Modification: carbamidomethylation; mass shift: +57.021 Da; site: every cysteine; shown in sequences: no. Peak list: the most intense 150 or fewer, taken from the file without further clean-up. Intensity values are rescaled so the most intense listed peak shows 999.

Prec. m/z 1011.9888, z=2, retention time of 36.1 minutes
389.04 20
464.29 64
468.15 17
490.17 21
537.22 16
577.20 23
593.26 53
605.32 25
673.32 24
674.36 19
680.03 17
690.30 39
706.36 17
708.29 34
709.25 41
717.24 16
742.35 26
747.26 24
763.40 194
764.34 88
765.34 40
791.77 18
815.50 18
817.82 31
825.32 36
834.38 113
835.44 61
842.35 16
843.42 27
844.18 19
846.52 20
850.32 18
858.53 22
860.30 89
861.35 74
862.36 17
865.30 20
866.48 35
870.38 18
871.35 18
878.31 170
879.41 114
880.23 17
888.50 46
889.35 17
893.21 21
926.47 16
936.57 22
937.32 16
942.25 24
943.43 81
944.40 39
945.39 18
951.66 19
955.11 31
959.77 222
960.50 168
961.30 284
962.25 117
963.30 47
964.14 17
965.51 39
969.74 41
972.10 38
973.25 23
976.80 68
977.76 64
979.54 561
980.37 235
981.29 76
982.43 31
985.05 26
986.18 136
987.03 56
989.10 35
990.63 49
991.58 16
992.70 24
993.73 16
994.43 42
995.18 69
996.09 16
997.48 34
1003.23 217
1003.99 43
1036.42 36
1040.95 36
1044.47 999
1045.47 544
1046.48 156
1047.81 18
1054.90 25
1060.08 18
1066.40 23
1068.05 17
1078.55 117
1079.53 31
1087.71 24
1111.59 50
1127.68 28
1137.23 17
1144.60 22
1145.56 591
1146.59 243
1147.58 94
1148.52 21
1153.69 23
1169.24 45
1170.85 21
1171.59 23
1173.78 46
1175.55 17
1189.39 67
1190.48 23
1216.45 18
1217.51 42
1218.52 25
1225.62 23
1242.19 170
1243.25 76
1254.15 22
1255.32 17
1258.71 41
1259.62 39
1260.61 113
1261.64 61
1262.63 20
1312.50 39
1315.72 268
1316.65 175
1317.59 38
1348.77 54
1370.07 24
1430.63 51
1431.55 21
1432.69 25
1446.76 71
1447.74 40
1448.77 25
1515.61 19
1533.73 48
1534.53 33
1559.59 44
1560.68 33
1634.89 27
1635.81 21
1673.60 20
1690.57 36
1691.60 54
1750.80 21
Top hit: CIDTSMGLTPLAGLEMGTR
P(correct): 99%
Other contenders: none
Monoisotopic mass: 2021.9584 Da; Error: +2.3 ppm; Explained intensity: 58%; Backbone bonds with an ion: 12 of 18; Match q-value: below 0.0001; From protein: Acetate kinase (ackA, A0AAC9QVB0); Residues: 223-241
Identified fragments:
y10 1044.47
y11 1145.56
b9 979.54
y10+i 1045.47
b9-H2O 961.30
y13 1315.72
y11+i 1146.59
b9+i 980.37
p-H2O^2 1003.23
y7 763.40
y13+i 1316.65
b8 878.31
b9-H2O+i 962.25
b8+i 879.41
y8 834.38
b12 1260.61
b8-H2O 860.30
y7+i 764.34
y14 1446.76
y4 464.29
b12+i 1261.64
y8+i 835.44
y5 593.26
b14 1430.63
y15 1533.73
y12 1258.71
y14+i 1447.74
y12+i 1259.62
b6-H2O 690.30
b6 708.29
y15+i 1534.53
y16 1634.89
b7-H2O 747.26
b5 577.20
b11-H2O 1171.59
b14+i 1431.55
y16+i 1635.81
b4 490.17
y6 706.36

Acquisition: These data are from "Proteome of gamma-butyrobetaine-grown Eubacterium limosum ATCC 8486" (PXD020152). The biological material was derived from Eubacterium limosum. Experimental condition: strain: ATCC 8486; genome: CP019962.1; material: cells; treatment: gamma-butyrobetaine as growth substrate; dose: 50 mM; medium: defined anaerobic low salt medium. The protease here was trypsin. The instrument used was Orbitrap Fusion. MS2 resolution: low (0.5 m/z tolerance).